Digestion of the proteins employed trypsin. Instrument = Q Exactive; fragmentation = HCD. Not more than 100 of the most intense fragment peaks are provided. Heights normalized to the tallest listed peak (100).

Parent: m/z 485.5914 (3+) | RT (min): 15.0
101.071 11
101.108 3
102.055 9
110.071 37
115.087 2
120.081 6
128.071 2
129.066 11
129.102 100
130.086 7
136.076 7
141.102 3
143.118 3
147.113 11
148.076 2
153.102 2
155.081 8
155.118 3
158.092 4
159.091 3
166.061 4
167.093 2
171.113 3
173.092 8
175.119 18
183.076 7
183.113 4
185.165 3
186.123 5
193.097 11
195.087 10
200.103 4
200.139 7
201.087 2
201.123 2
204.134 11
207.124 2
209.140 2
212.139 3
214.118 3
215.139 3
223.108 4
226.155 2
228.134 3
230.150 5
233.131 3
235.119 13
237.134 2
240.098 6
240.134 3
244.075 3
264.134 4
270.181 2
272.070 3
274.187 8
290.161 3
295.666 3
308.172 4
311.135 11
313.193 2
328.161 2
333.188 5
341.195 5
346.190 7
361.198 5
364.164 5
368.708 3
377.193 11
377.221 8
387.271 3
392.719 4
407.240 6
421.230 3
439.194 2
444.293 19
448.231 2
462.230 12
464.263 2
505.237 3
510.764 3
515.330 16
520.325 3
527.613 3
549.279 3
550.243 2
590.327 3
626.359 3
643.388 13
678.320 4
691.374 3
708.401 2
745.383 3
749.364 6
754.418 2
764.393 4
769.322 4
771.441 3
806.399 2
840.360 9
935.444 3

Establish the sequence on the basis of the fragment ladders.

In neutral form, the 3+ precursor at m/z 485.5914 has a mass of 1453.752 Da.

Starting from water plus a proton (19.018), the y series reads from the C-terminus:
y1 175.119: +156.101 = R
y3 333.188: +158.069 = a gap that may be A + S, or G + T (this step gives no order)
y4 462.230: +129.042 = E
y5 590.327: +128.097 = K
y6 691.374: +101.047 = T
y7 806.399: +115.025 = D
y8 935.444: +129.045 = E
What is left from the last y ion to MH+: 519.32 = an unassigned stretch

b-ion ladder, read starting at the N-terminus, from a single proton (1.007):
b2 195.087: +194.080 = a gap that may be G + H (this step gives no order)
b3 308.172: +113.085 = L/I
b4 407.240: +99.068 = V
b5 520.325: +113.085 = L/I
b7 764.393: +244.068 = a gap that may be D + E (this step gives no order)

These steps get as far as [194.080]LVLEDTKE[158.069]R, leaving the gaps open. L = Leu or Ile.

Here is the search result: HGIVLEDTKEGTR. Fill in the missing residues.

194.080 Da is HG, whose residues add up to 194.080.
158.069 Da is GT, whose residues add up to 158.069.
Its calculated mass is 1453.753 Da, and the precursor gives 1453.752.

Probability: 99%
Peak assignments: [(101.108, "K immonium"), (102.055, "E immonium"), (110.071, "H immonium"), (158.092, "y1-NH3"), (167.093, "a2"), (175.119, "y1"), (195.087, "b2"), (223.108, "y4-NH3 2+"), (270.181, "internal-GIV"), (290.161, "b3-H2O"), (295.666, "y5 2+"), (308.172, "b3"), (333.188, "y3"), (346.190, "y6 2+"), (407.240, "b4"), (462.230, "y4"), (520.325, "b5"), (590.327, "y5"), (691.374, "y6"), (764.393, "b7"), (806.399, "y7"), (935.444, "y8")]